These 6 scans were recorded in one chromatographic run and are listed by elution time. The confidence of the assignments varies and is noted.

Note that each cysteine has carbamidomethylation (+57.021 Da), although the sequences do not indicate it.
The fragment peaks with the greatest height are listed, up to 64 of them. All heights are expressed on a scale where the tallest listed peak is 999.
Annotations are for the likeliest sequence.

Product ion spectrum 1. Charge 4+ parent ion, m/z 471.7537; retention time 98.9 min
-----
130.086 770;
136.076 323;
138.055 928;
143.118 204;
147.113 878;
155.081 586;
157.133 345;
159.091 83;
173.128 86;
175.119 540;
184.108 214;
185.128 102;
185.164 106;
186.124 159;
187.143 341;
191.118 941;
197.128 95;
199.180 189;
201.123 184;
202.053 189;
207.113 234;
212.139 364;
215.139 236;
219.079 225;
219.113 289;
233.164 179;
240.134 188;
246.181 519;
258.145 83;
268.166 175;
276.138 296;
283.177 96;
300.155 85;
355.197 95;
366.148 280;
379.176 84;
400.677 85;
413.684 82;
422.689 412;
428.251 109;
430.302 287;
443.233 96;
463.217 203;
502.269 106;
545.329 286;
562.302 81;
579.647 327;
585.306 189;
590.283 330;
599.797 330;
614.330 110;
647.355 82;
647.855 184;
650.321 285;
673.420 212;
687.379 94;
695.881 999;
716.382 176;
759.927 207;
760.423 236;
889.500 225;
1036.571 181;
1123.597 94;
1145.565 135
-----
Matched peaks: none
Best candidate: not identified

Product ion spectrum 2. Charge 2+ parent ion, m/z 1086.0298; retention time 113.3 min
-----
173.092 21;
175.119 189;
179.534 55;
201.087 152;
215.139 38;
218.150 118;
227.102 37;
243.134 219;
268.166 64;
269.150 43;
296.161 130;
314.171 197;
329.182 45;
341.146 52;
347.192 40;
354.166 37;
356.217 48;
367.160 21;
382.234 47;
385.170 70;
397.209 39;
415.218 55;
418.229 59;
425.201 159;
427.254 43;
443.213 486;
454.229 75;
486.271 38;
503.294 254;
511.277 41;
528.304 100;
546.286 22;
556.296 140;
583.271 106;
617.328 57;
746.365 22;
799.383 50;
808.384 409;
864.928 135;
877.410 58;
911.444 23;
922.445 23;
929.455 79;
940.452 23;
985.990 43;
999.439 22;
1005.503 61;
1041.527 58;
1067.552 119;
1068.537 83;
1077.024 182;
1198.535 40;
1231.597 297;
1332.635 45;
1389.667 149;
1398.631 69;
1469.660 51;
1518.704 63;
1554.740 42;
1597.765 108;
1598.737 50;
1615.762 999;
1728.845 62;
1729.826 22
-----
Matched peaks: none
Best candidate: not identified

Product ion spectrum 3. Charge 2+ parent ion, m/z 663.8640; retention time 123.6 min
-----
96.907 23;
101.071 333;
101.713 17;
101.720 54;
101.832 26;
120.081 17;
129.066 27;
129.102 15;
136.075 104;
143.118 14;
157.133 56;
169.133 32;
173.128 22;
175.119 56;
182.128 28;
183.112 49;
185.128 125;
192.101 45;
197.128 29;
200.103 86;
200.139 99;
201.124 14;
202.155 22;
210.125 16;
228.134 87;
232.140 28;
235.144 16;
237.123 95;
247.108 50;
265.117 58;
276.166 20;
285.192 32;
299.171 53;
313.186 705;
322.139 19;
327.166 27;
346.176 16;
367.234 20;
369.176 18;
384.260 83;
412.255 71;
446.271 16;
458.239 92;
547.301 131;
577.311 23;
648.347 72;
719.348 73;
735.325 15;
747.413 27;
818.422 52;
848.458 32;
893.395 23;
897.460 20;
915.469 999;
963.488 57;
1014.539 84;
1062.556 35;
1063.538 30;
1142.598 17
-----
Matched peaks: none
Best candidate: unknown

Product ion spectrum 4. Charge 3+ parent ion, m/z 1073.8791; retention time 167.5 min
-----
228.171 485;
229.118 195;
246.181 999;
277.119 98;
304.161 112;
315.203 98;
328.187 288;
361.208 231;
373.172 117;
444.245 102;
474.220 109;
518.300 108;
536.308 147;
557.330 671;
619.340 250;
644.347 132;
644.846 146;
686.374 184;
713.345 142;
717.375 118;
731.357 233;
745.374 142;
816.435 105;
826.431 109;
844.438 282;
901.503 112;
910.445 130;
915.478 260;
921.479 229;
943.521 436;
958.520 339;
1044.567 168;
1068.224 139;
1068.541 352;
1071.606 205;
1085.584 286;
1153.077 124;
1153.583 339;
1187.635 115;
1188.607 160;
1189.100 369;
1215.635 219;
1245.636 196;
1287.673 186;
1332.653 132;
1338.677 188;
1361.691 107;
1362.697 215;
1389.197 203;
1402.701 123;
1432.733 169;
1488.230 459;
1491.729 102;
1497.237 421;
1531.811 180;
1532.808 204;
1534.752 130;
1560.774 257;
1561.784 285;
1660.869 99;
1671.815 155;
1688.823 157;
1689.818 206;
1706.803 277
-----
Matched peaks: 246.18 [y2 +VK], 361.21 [y3 +D], 557.33 [y5 +PV], 686.37 [y6 +E], 901.50 [y8 +SK], 958.52 [y9 +G], 1071.61 [y10 +L], 536.31 [y10++], 1287.67 [y12 +TD], 644.35 [y12++], 1402.70 [y13 +D], 745.37 [y14++ +S], 1560.77 [y15 +A], 1688.82 [y16 +Q], 1153.08 [y22++], 1188.61 [y23++ +A], 228.17 [b2 +VK], 315.20 [b3 +S], 444.25 [b4 +E], 731.36 [b7 +SGE(+14.02)], 844.44 [b8 +I], 915.48 [b9 +A], 1085.58 [b11 +GI], 1361.69 [b13 +FE], 1432.73 [b14 +A], 1531.81 [b15 +V], 1671.82 [y16-NH3], 1488.23 [y29-NH3++], 713.35 [b7-H2O], 826.43 [b8-H2O], 1215.64 [b12-NH3], 229.12 [int DL], 277.12 [int FE], 328.19 [int E(+14.02)IA], 373.17 [int DLGS], 644.85 [y12++ M+1], 1189.10 [y23++ M+1], 1532.81 [b15 M+1], 1561.78 [y15 M+1], 1689.82 [y16 M+1]
Best candidate: VKSESGE(+14.02)IAGIFEAVQASDTDLGSKEPVDVK, 80%; VKSE(+14.02)SGEIAGIFEAVQASDTDLGSKEPVDVK, 5%

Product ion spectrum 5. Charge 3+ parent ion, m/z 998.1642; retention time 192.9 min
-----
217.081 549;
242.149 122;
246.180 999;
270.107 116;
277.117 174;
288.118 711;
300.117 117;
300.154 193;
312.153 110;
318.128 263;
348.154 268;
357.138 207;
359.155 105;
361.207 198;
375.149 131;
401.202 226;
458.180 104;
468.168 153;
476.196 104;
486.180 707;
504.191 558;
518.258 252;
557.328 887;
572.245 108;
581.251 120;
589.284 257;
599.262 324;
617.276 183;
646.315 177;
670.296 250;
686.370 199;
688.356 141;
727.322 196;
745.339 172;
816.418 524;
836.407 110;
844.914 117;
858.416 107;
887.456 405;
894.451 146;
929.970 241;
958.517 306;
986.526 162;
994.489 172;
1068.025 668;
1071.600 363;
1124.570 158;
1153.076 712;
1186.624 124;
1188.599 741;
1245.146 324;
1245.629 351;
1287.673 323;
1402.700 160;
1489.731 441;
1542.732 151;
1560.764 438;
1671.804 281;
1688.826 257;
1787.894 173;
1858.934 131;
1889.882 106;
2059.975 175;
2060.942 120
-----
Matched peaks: 246.18 [y2 +VK], 361.21 [y3 +D], 557.33 [y5 +PV], 686.37 [y6 +E], 958.52 [y9 +GSK], 1071.60 [y10 +L], 1186.62 [y11 +D], 1287.67 [y12 +T], 1402.70 [y13 +D], 1489.73 [y14 +S], 1560.76 [y15 +A], 1688.83 [y16 +Q], 844.91 [y16++], 1787.89 [y17 +V], 894.45 [y17++], 1858.93 [y18 +A], 929.97 [y18++], 994.49 [y19++ +E], 1068.03 [y20++ +F], 1124.57 [y21++ +I], 1153.08 [y22++ +G], 1188.60 [y23++ +A], 1245.15 [y24++ +I], 318.13 [b3 +SE(+14.02)S], 375.15 [b4 +G], 504.19 [b5 +E], 617.28 [b6 +I], 745.34 [b8 +AG], 858.42 [b9 +I], 1671.80 [y16-NH3], 836.41 [y16-NH3++], 300.12 [b3-H2O], 357.14 [b4-H2O], 486.18 [b5-H2O], 599.26 [b6-H2O], 670.30 [b7-H2O], 727.32 [b8-H2O], 476.20 [a5], 589.28 [a6], 217.08 [int DT], 242.15 [int IAG], 270.11 [int E(+14.02)SG-H2O], 277.12 [int FE], 288.12 [int E(+14.02)SG], 300.15 [int GEI], 312.15 [int PVD], 348.15 [int FEA]
Best candidate: SE(+14.02)SGEIAGIFEAVQASDTDLGSKEPVDVK, 50%

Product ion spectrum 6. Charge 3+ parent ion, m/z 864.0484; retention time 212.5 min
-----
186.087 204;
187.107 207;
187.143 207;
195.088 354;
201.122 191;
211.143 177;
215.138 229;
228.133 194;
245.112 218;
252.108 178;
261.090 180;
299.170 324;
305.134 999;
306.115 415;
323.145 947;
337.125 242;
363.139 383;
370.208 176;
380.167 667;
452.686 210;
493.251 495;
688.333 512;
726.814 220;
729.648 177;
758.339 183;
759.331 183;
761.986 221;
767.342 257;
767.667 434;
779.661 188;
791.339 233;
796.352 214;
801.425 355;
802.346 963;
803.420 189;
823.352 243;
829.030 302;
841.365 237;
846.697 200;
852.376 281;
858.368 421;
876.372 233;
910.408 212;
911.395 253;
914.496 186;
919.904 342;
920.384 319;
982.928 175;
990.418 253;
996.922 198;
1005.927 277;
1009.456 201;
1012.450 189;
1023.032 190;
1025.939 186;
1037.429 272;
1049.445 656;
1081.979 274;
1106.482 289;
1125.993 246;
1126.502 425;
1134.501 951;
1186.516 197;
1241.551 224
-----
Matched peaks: 186.09 [b2 +AN], 323.15 [b3 +H], 380.17 [b4 +G], 493.25 [b5 +L], 910.41 [b10], 1009.46 [b11 +V], 920.38 [b18++], 1037.43 [b20++ +YA], 1186.52 [b23++ +INA], 201.12 [y2-H2O], 305.13 [b3-H2O], 306.12 [b3-NH3], 363.14 [b4-NH3], 858.37 [prec-NH3+++], 299.17 [int AIN], 370.21 [int AINA]
Best candidate: ANHGLSGDSAVEANSYLDYAINALS plus a calcium ion in place of two protons (+37.947 Da), site not determined, 40%

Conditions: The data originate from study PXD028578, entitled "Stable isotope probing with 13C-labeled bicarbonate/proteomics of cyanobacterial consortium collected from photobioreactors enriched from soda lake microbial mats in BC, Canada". Origin (species): Phormidium sp. OSCR. enzyme=trypsin. Which instrument and fragmentation? Q Exactive and HCD.